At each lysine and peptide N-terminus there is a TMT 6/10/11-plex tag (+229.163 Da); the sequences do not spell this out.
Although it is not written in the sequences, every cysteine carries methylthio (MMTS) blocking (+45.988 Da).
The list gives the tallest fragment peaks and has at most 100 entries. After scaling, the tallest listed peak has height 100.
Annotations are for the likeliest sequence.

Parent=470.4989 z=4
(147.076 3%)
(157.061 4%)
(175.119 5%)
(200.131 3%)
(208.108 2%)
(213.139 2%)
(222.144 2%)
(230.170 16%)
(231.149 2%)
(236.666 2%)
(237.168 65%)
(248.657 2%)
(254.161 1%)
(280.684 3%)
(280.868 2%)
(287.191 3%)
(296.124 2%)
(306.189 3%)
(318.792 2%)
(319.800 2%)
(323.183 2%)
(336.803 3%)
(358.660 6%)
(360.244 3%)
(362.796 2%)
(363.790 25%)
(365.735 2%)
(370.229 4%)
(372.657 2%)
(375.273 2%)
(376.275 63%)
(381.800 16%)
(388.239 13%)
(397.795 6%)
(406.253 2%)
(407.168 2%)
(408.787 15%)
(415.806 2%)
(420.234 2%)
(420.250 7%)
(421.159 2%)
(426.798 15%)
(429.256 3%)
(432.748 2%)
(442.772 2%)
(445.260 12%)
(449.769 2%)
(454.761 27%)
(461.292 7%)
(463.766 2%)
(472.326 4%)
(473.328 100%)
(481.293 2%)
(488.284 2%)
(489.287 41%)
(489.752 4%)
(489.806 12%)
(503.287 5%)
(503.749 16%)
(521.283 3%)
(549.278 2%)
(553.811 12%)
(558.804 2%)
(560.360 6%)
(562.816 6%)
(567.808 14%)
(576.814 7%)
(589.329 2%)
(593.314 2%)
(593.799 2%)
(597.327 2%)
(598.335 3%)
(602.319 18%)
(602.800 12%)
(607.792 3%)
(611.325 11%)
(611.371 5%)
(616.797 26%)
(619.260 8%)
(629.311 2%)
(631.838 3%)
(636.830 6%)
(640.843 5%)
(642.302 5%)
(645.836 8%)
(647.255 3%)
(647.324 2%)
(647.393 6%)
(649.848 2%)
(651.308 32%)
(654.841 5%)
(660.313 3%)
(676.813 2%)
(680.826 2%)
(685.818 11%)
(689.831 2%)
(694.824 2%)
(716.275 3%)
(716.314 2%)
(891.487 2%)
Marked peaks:
- 230.170: intact tag
- 237.168: y2^2
- 254.161: int(PR)
- 280.684: y3^2
- 287.191: b1
- 360.244: a2
- 370.229: b2-H2O
- 376.275: y1
- 388.239: b2
- 420.250: b6^2
- 421.159: int(PRS(+79.97))
- 454.761: b7-H3PO4^2
- 461.292: a3
- 473.328: y2
- 489.287: b3
- 503.287: b8-H3PO4^2
- 503.749: b7^2
- 560.360: y3
- 567.808: b9-H3PO4^2
- 598.335: y9-H3PO4^2
- 607.792: b9-H2O^2
- 611.325: b10-H3PO4^2
- 616.797: b9^2
- 647.255: int(PRS(+79.97)PE)
- 647.324: y9^2
- 647.393: y4
- 651.308: b10-H2O^2
- 654.841: b11-H3PO4^2
- 660.313: b10^2
- 694.824: b11-H2O^2
Likeliest peptide: GTTPPRS(+79.97)PESSPK (near certain)
Elemental formula: C72[13C]8H134N19[15N]2O28P
Theoretical neutral mass: 1877.9654 Da
Protein's organism: Mus musculus
Residues whose order the peaks leave open: P5-R6, P8-E9

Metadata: The sample analysed here came from Mus musculus. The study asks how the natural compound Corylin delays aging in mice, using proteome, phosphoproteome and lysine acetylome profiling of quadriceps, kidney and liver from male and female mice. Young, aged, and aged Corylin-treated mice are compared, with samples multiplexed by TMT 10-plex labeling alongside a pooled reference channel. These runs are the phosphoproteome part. The sample: strain: C57BL/6J; material: quadriceps muscle; extract: TiO2 phosphopeptide enrichment (acetyl-lysine flow-through); sex: female; mixed groups: young, aged, aged + Corylin, pooled reference. The proteins underwent trypsin digestion. What were the spectra measured on? Orbitrap Fusion Lumos.